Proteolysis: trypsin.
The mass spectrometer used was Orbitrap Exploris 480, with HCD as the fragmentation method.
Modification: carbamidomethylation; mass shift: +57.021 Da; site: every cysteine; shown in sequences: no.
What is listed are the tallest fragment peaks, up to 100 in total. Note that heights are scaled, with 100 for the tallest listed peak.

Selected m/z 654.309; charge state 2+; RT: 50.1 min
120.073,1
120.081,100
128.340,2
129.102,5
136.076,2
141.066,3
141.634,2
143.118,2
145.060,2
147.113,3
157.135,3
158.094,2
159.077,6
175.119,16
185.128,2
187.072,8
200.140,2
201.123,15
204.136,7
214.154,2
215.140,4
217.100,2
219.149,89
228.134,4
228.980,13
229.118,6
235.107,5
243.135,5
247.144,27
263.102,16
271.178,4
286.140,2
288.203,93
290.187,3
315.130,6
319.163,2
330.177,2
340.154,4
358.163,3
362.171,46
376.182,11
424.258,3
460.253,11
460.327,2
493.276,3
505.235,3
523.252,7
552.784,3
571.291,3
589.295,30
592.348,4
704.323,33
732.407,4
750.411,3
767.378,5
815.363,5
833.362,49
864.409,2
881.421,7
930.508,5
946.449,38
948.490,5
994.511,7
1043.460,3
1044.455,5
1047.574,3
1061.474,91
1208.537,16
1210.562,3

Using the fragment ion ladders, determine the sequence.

Taking the precursor at m/z 654.309 with its charge of 2+, we get a neutral mass of 1306.603 Da.

In the y series, reading runs from the C-terminus and begins at water plus a proton (19.018):
y1 175.119: +156.101 = R
y2 288.203: +113.084 = L/I
y4 460.253: +172.050 = a gap consistent with D + G
y5 589.295: +129.042 = E
y6 704.323: +115.028 = D
y7 833.362: +129.039 = E
y8 946.449: +113.087 = L/I
y9 1061.474: +115.025 = D
y10 1208.537: +147.063 = F
How far from the last y ion to MH+? 99.07 = V

Take a proton (1.007) as the start and read the b series from the N-terminus:
b2 247.144: +246.137 = a gap consistent with F + V
b3 362.171: +115.027 = D

Reading, N- to C-terminus: VFDLEDE<gap 172.050>LR (unresolved stretches are given as masses). Mass does not tell L from I, so L stands for either.

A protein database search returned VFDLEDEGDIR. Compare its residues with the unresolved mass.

172.050 = GD (calculated 172.048)
Whole peptide: calculated 1306.604 Da, measured 1306.603.

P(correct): 99%
Explained peaks: 120.081 [F immonium]; 288.203 [y2]; 1061.474 [y9]; 219.149 [a2]; 833.362 [y7]; 362.171 [b3]; 946.449 [y8]; 704.323 [y6]; 589.295 [y5]; 247.144 [b2]; 1208.537 [y10]; 175.119 [y1]; 263.102 [internal-FD]; 201.123 [internal-DL-CO]; 460.253 [y4]; 187.072 [internal-EG]; 229.118 [internal-DL]; 159.077 [internal-EG-CO]; 243.135 [internal-LE]; 1044.455 [y9-NH3]; 235.107 [internal-FD-CO]; 271.178 [y2-NH3]; 215.140 [internal-LE-CO]; 1043.460 [y9-H2O]; 358.163 [internal-DLE]; 158.094 [y1-NH3]; 286.140 [internal-GDI]